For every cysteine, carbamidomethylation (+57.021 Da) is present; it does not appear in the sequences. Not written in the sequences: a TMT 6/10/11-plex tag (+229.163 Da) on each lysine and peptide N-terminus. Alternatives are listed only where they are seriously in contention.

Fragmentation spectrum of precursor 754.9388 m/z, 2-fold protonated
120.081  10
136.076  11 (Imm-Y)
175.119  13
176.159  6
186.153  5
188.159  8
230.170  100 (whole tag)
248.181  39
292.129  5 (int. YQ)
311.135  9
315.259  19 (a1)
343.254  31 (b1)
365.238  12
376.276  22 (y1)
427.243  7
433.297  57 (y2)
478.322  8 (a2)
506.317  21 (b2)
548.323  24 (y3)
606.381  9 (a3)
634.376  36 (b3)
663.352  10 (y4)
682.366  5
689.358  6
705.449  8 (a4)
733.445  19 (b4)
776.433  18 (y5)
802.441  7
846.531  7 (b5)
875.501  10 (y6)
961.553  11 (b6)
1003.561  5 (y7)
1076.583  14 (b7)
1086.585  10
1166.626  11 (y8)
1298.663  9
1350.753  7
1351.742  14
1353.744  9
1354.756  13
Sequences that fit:
* LYQVLDDGK, 0.99
Formula: C63[13C]8H115N13[15N]2O20
Calculated mass: 1507.8652 Da
Error: -1.4 ppm
Bond coverage: 8 of 8
Source protein: Nesprin-1 (SYNE1, Q8NF91)
Taxon: Homo sapiens
Order not shown by the fragments: none

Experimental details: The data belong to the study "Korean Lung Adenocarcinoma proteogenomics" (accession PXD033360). Biological source: Homo sapiens. The sample: material: lung tissue; clinical group: never-smoker lung adenocarcinoma without EGFR or ALK alteration; extract: tryptic peptides, high-pH reversed-phase fraction, global proteome; fraction: 3. Peptides were produced with trypsin as the protease. Acquisition details: instrument Q Exactive, fragmentation HCD.